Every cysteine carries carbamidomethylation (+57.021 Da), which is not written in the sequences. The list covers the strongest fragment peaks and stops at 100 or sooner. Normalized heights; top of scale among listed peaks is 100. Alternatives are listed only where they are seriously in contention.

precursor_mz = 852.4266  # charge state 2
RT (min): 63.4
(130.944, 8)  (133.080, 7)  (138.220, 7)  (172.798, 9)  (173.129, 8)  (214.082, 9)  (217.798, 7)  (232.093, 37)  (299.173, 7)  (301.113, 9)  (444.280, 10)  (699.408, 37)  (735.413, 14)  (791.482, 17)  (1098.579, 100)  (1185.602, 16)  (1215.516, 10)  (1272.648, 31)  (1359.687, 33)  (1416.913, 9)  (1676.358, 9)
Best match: SGSLSSSPSNTPSASPLK, probability 90%
Modifications: none; Formula: C70H118N20O29; Monoisotopic mass: 1702.8374 Da; Matched intensity: 69%; Bonds covered: 7 of 17; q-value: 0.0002; Protein match: 480-kDa ankyrinG (Ank3, W6PPR4); Protein's organism: Mus musculus; Measured neutral mass: 1702.839 Da; Order taken from the database: S1-S3, P8-T11, P12-A14, S15-K18
Assigned peaks: b3-H2O 214.082 | b3 232.093 | y4 444.280 | y7 699.408 | y11 1098.579 | y12 1185.602 | y13 1272.648 | y14 1359.687

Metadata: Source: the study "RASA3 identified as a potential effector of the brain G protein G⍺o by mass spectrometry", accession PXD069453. Sample source (organism): Mus musculus. Conditions of this sample: material: whole brain lysate immunoprecipitate; treatment: control IgG IP; extract: gel plug in-gel tryptic digest. The proteins underwent trypsin digestion. Instrument: Q Exactive Plus; fragmentation: HCD.